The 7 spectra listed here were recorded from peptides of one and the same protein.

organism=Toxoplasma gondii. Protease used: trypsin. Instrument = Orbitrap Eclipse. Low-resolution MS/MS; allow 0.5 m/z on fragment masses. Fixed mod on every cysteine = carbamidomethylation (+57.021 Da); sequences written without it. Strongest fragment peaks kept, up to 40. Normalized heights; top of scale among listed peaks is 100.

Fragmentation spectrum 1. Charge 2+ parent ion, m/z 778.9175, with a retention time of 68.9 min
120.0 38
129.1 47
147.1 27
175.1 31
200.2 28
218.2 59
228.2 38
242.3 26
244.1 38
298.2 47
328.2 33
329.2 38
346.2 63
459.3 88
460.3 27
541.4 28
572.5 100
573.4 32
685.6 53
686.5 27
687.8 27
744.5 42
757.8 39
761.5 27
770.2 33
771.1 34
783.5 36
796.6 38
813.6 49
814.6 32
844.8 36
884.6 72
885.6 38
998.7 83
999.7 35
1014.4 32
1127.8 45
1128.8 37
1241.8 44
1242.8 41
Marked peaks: 147.1 [y1 +K], 218.2 [y2 +A], 346.2 [y3 +Q], 459.3 [y4 +L], 572.5 [y5 +L], 685.6 [y6 +L], 813.6 [y7 +Q], 884.6 [y8 +A], 998.7 [y9 +N], 1127.8 [y10 +E], 1241.8 [y11 +N], 744.5 [b7], 200.2 [y2-H2O], 328.2 [y3-H2O], 298.2 [b3-H2O], 541.4 [b5-H2O], 175.1 [a2], 770.2 [prec-H2O^2], 460.3 [y4 13C], 573.4 [y5 13C], 686.5 [y6 13C], 814.6 [y7 13C], 885.6 [y8 13C], 999.7 [y9 13C], 1128.8 [y10 13C], 1242.8 [y11 13C]
Candidate peptides:
1) DSLNENAQLLLQAK	firm

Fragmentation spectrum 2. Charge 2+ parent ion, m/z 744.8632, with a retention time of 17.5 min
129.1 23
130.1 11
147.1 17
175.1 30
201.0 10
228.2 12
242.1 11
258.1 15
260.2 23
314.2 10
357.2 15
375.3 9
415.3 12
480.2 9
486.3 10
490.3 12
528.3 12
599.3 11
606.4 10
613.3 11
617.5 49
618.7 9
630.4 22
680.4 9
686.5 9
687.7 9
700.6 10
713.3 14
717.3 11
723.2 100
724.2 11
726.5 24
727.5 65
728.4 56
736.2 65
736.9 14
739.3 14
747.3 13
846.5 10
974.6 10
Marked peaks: 147.1 [y1 +K], 260.2 [y2 +L], 375.3 [y3 +D], 490.3 [y4 +D], 717.3 [y6 +NI], 846.5 [y7 +E], 974.6 [y8 +Q], 258.1 [b2 +QE], 129.1 [y1-H2O], 242.1 [y2-H2O], 357.2 [y3-H2O], 736.2 [prec-H2O^2]
Candidate peptides:
1) QEEKQENIDDLK	firm

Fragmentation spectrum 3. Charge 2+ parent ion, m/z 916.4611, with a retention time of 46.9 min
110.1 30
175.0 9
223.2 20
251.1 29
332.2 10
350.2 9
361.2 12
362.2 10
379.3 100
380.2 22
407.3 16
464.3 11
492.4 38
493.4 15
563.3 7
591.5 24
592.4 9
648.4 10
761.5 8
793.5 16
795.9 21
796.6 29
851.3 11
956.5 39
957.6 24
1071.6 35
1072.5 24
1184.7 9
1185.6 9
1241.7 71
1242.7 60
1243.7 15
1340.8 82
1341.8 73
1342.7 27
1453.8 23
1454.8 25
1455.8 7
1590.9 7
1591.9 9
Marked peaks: 175.0 [y1 +R], 793.5 [y8], 956.5 [y9 +Y], 1071.6 [y10 +D], 1184.7 [y11 +I], 1241.7 [y12 +G], 1340.8 [y13 +V], 1453.8 [y14 +I], 1590.9 [y15 +H], 795.9 [y15^2], 379.3 [b3 +LQH], 492.4 [b4 +I], 591.5 [b5 +V], 648.4 [b6 +G], 761.5 [b7 +I], 361.2 [b3-H2O], 464.3 [a4], 563.3 [a5], 110.1 [immonium H], 380.2 [b3 13C], 493.4 [b4 13C], 592.4 [b5 13C], 957.6 [y9 13C], 1072.5 [y10 13C], 1242.7 [y12 13C], 1341.8 [y13 13C], 1454.8 [y14 13C]
Candidate peptides:
1) LQHIVGIDYGTASAACR	firm

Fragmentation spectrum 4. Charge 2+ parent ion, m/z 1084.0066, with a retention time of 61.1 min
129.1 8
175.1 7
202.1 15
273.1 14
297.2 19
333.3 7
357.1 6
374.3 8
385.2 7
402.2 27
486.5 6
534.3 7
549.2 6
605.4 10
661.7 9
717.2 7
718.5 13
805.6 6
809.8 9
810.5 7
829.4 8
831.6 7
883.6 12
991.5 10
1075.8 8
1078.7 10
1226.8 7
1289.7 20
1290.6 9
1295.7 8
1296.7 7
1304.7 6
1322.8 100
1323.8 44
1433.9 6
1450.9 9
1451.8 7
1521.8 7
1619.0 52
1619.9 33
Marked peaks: 175.1 [y1 +R], 333.3 [y3 +SA], 534.3 [y6 +GGS], 605.4 [y7 +A], 805.6 [y9 +TV], 991.5 [y11 +GE], 1078.7 [y12 +S], 1322.8 [y14 +PF], 661.7 [y14^2], 1450.9 [y15 +Q], 1521.8 [y16 +A], 1619.0 [y17 +P], 809.8 [y17^2], 883.6 [y18^2 +F], 202.1 [b2 +NS], 273.1 [b3 +A], 402.2 [b4 +E], 549.2 [b5 +F], 1304.7 [y14-H2O], 1433.9 [y15-NH3], 385.2 [b4-NH3], 374.3 [a4], 1323.8 [y14 13C], 1451.8 [y15 13C], 1619.9 [y17 13C]
Candidate peptides:
1) NSAEFPAQPFSGETVAGGSSAR	firm

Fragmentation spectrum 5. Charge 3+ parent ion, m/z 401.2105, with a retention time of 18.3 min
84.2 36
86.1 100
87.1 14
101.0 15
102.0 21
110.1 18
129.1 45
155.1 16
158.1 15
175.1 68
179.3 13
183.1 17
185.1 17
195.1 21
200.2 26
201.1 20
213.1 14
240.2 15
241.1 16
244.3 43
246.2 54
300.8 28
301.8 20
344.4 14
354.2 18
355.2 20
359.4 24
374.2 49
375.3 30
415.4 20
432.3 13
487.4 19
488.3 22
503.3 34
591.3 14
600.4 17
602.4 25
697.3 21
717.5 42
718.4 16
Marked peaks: 175.1 [y1 +R], 246.2 [y2 +A], 374.2 [y3 +K], 487.4 [y4 +L], 244.3 [y4^2], 602.4 [y5 +D], 717.5 [y6 +D], 359.4 [y6^2], 600.4 [b5], 300.8 [b5^2], 158.1 [y1-NH3], 241.1 [b2-NH3], 354.2 [b3-H2O], 355.2 [b3-NH3], 697.3 [b6-H2O], 86.1 [immonium L/I], 718.4 [y6 13C]
Candidate peptides:
1) QENIDDLKAR	firm

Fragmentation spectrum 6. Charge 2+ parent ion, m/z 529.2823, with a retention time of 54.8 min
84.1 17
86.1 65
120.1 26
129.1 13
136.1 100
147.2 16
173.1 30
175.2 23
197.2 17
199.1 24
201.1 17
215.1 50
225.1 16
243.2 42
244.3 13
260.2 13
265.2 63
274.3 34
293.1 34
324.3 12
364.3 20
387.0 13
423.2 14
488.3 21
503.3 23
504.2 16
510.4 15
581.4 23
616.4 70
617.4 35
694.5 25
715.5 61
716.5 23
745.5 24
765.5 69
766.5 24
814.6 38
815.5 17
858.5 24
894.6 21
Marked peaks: 147.2 [y1 +K], 260.2 [y2 +L], 423.2 [y3 +Y], 510.4 [y4 +S], 581.4 [y5 +A], 694.5 [y6 +L], 765.5 [y7 +A], 894.6 [y8 +E], 293.1 [b2 +YE], 364.3 [b3 +A], 129.1 [y1-H2O], 243.2 [y2-NH3], 265.2 [a2], 86.1 [immonium L/I], 766.5 [y7 13C]
Candidate peptides:
1) YEALASYLK	firm

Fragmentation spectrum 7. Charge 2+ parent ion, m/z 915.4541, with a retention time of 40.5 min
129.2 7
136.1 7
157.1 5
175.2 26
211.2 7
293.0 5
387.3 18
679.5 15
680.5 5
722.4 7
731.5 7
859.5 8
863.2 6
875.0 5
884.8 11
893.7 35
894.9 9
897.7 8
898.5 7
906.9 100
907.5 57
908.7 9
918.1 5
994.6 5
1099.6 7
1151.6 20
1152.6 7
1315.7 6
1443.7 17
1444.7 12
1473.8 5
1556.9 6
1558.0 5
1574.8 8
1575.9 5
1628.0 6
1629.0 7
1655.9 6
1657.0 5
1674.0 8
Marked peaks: 175.2 [y1 +R], 387.3 [y3 +LV], 679.5 [y5 +YE], 1099.6 [y8 +QYE], 1315.7 [y10 +SE], 1473.8 [y12 +GT], 1574.8 [y13 +T], 1674.0 [y14 +V], 731.5 [b7], 859.5 [b8 +Q], 1151.6 [b10 +YE], 1443.7 [b12 +YE], 722.4 [b12^2], 157.1 [y1-H2O], 129.2 [a1], 994.6 [a9], 1628.0 [a14], 906.9 [prec-H2O^2], 136.1 [immonium Y], 680.5 [y5 13C], 1152.6 [b10 13C], 1444.7 [b12 13C], 1575.9 [y13 13C]
Candidate peptides:
1) RVTGTSEQYEYELVR	firm

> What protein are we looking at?
PH domain-containing protein (TGME49_208340, S8GKP6).

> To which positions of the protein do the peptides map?
NSAEFPAQPFSGETVAGGSSAR (110-131), QEEKQENIDDLK (732-743), QENIDDLKAR (736-745), RVTGTSEQYEYELVR (755-769), YEALASYLK (774-782), DSLNENAQLLLQAK (856-869), LQHIVGIDYGTASAACR (1152-1168).

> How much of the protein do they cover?
Coverage by residue: 91 of 1285 (7%).